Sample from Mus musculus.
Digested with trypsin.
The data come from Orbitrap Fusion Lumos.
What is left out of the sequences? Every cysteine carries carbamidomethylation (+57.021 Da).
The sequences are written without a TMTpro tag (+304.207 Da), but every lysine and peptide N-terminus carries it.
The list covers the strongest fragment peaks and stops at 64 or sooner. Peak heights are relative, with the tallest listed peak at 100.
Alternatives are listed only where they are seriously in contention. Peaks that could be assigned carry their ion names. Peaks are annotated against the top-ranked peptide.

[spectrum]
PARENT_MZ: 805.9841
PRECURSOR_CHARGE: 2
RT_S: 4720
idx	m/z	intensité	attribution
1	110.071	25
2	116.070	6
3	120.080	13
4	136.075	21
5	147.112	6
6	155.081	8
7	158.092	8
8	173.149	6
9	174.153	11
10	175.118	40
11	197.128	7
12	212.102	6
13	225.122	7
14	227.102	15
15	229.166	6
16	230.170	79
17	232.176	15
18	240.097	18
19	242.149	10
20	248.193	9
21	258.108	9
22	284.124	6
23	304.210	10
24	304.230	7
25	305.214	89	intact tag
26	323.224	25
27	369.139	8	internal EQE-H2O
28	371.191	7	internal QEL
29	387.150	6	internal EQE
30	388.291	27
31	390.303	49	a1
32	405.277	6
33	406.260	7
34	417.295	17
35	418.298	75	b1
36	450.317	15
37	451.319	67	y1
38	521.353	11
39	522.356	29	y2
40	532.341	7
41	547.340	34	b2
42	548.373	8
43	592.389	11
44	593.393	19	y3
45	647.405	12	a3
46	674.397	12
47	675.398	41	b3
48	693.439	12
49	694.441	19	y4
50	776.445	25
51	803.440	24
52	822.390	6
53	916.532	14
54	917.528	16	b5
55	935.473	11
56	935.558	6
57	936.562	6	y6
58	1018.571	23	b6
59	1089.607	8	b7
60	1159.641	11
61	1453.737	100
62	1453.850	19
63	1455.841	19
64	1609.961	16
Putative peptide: IEQELTAAK - near certain
Modifications: only the fixed ones
Molecular formula: C59[13C]14H125N13[15N]4O22
Bonds covered: 7 of 8
Protein match: Charged multivesicular body protein 4b (Chmp4b, Q9D8B3)
Location: 47-55
Species: Mus musculus
Residues the ladder does not order: E4-L5